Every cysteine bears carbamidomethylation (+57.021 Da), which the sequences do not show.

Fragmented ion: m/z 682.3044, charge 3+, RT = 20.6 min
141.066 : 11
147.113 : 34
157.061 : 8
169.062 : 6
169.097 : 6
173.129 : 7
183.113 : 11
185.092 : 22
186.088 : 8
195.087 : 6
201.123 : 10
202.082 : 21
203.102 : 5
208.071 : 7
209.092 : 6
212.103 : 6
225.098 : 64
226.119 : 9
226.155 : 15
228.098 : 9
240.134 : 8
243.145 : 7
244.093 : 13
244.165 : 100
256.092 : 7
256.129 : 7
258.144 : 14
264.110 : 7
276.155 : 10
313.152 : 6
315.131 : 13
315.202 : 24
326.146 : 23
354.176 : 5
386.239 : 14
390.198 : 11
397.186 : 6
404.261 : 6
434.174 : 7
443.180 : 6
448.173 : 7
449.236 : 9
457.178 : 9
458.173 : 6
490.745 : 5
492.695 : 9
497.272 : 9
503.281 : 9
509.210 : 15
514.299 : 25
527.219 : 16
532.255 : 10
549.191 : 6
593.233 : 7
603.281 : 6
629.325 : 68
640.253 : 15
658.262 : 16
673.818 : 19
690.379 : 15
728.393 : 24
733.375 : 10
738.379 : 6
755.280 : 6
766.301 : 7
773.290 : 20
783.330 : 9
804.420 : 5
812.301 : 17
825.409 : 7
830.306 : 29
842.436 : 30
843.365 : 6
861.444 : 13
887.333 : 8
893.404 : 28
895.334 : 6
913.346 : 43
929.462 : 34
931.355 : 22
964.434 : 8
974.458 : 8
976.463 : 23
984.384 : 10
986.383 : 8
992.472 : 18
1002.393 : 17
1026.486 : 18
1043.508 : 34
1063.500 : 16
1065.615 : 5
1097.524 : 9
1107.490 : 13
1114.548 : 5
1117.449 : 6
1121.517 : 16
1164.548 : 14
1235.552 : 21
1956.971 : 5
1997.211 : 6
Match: SHTGGSMDGTANSNVDQAAPK (0.99)
PTMs: none
Chemical formula: C80H129N27O34S
Calculated mass: 2043.8916 Da
Share of listed intensity explained: 60%
Cleavages seen: 17 of 20
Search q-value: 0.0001
Source protein: N-myc downstream regulated 1a (NDRG1, A0A671Y858)
Residues: 391-411
Precursor neutral mass: 2043.891 Da
Residues the ladder does not order: S1-H2, G4-S6
Peaks accounted for:
147.11 y1
169.10 int. AP
186.09 int. AN
202.08 int. NS
225.10 b2
226.16 y2-H2O
240.13 int. AAP
244.09 int. DQ
244.17 y2
315.13 int. DQA
315.20 y3
326.15 b3
386.24 y4
457.18 b10-H2O^2
492.70 b11-H2O^2
497.27 y5-NH3
509.21 b6-H2O
514.30 y5
527.22 b6
593.23 b13-H2O^2
629.33 y6
640.25 b7-H2O
658.26 b7
728.39 y7
755.28 b8-H2O
766.30 b16^2
773.29 b8
812.30 b9-H2O
825.41 y8-NH3
830.31 b9
842.44 y8
913.35 b10-H2O
929.46 y9
931.36 b10
984.38 b11-H2O
1002.39 b11
1026.49 y10-NH3
1043.51 y10
1097.52 y11-NH3
1114.55 y11

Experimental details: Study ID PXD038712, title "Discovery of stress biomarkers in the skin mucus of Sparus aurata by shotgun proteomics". The origin of the sample is Sparus aurata. Sample details: material: skin mucus; treatment: hypoxia. The digest was prepared with trypsin. Instrument = Q Exactive.